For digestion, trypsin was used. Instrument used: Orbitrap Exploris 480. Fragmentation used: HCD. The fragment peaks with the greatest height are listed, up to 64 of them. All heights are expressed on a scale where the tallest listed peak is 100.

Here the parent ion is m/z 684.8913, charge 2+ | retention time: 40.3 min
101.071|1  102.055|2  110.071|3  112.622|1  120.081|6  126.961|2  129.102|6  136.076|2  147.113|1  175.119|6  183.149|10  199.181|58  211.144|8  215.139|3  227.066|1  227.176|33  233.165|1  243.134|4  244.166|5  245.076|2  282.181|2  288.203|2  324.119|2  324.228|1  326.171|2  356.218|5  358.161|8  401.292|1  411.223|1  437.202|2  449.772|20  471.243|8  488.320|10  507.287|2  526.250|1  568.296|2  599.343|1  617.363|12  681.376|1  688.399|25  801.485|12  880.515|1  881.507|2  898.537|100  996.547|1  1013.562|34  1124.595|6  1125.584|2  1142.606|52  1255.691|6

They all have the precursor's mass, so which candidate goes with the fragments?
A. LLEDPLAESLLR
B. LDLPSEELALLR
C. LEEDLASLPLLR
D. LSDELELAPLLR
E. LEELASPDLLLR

Answer A: LLEDPLAESLLR. Matched fragment ions of the b and y series: 18 for A, 4 for B, 5 for C, 4 for D and 5 for E.

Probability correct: 99%
Identified fragments:
175.119  y1
288.203  y2
401.292  y3
488.320  y4
617.363  y5
688.399  y6
801.485  y7
898.537  y8
449.772  y8 2+
1013.562  y9
507.287  y9 2+
1142.606  y10
1255.691  y11
227.176  b2
356.218  b3
471.243  b4
568.296  b5
681.376  b6
881.507  y8-NH3
1124.595  y10-H2O
1125.584  y10-NH3
199.181  a2
183.149  int PL-CO
211.144  int PL
215.139  int LE-CO
227.066  int ED-H2O
243.134  int LE
245.076  int ED
282.181  int PLA
326.171  int DPL
358.161  int LED
411.223  int PLAE
102.055  immonium E